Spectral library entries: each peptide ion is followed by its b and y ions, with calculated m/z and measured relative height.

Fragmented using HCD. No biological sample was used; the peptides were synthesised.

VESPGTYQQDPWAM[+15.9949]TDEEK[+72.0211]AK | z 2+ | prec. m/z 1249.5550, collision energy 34
147.113: 46 (y1), 218.150: 30 (y2), 229.118: 33 (b2), 418.266: 84 (y3), 547.309: 30 (y4),
676.351: 41 (y5), 734.336: 36 (b7), 892.426: 51 (y7), 1039.461: 68 (y8), 1110.498: 59 (y9),
1393.630: 100 (y11)

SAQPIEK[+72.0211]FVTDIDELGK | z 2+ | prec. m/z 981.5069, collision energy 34
147.113: 15 (y1), 159.076: 45 (b2), 204.134: 51 (y2), 287.135: 38 (b3), 317.218: 42 (y3),
384.188: 17 (b4), 446.261: 33 (y4), 487.253: 4 (b8²⁺), 497.272: 6 (b5), 561.288: 46 (y5),
626.314: 6 (b6), 674.372: 40 (y6), 789.399: 36 (y7), 826.430: 6 (b7), 838.443: 17 (y14²⁺),
890.447: 82 (y8), 973.499: 7 (b8), 989.515: 70 (y9), 1136.583: 100 (y10), 1336.699: 44 (y11),
1465.742: 44 (y12), 1578.826: 9 (y13), 1675.879: 38 (y14)

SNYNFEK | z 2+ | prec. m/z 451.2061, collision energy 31
147.113: 59 (y1), 202.082: 65 (b2), 269.137: 1 (y4²⁺), 276.155: 25 (y2), 350.669: 2 (y5²⁺),
365.146: 5 (b3), 407.690: 1 (y6²⁺), 423.224: 47 (y3), 479.188: 2 (b4), 537.267: 47 (y4),
626.257: 1 (b5), 700.330: 100 (y5), 755.299: 1 (b6), 814.373: 17 (y6)

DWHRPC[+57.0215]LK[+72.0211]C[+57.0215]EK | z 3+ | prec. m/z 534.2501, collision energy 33
147.113: 100 (y1), 276.155: 32 (y2), 298.140: 36 (b4²⁺), 302.114: 54 (b2), 318.655: 9 (y4²⁺),
439.172: 60 (b3), 595.274: 52 (b4), 663.298: 5 (b9²⁺), 727.819: 12 (b10²⁺)

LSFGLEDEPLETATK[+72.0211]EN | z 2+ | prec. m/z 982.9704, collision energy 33
133.061: 60 (y1), 201.123: 53 (b2), 262.103: 50 (y2), 405.213: 57 (b4), 462.219: 100 (y3),
489.243: 20 (y8²⁺), 518.297: 21 (b5), 563.267: 40 (y4), 647.340: 26 (b6), 735.352: 28 (y6),
762.367: 30 (b7), 891.409: 51 (b8), 1074.531: 27 (y9), 1101.546: 20 (b10), 1203.574: 31 (y10),
1230.589: 22 (b11)

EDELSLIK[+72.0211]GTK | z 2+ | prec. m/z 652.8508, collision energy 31
147.113: 18 (y1), 245.077: 37 (b2), 248.160: 5 (y2), 305.182: 42 (y3), 366.237: 1 (y6²⁺),
374.119: 35 (b3), 466.295: 1 (y8²⁺), 487.203: 4 (b4), 505.298: 54 (y4), 574.235: 3 (b5),
618.382: 46 (y5), 687.320: 2 (b6), 731.466: 42 (y6), 800.404: 1 (b7), 818.498: 100 (y7),
931.582: 23 (y8), 1000.520: 1 (b8), 1060.625: 13 (y9), 1158.589: 1 (b10), 1175.652: 7 (y10)